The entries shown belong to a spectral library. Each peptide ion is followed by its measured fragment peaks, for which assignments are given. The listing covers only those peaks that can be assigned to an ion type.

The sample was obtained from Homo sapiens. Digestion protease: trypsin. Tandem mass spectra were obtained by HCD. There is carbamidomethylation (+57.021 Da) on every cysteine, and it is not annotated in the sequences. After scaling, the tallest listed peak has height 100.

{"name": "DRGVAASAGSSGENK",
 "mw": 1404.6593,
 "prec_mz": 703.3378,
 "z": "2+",
 "mz": [112.087,129.103,130.086,147.113,244.129,255.108,261.156,272.136,428.227,447.221,534.248,570.301,645.826,657.331,678.310,694.823,728.369,785.391,836.376,872.422,959.455,1016.480,1117.521,1145.519],
 "abundance": [10,100,23,40,28,11,95,14,11,18,12,27,19,16,14,16,24,20,15,23,15,20,21,65],
 "label": ["immonium R-NH3","y_1-H2O","y_1-NH3","y_1","y_2-NH3","b_2-NH3","y_2","b_2","b_4","y_4","y_5","b_6","y_14 2+","b_7","y_7","precursor-NH3 2+","b_8","b_9","y_9","b_10","b_11","b_12","y_13-NH3","b_13"]}
Est. probability: 99%